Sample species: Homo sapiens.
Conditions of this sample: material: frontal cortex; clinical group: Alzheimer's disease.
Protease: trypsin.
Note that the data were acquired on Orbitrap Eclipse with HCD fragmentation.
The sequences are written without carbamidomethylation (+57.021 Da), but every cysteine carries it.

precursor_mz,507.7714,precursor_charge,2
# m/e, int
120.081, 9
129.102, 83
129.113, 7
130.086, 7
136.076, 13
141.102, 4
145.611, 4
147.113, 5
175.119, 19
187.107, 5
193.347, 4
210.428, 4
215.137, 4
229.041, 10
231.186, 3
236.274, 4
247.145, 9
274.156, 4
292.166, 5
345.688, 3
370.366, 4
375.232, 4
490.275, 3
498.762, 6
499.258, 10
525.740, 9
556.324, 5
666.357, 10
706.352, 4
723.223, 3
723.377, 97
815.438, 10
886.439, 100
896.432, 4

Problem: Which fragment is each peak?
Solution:
- 175.119: y(1)
- 375.232: y(3)
- 666.357: y(6)
- 723.377: y(7)
- 886.439: y(8)
- 292.166: b(2)
- 706.352: y(7)-NH3
- 274.156: b(2)-H2O
- 498.762: p-H2O^2
- 499.258: p-NH3^2
- 120.081: imm(F)
- 129.113: imm(R)
- 136.076: imm(Y)

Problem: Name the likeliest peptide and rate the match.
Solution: {"KYGGSFLSR": "99%"}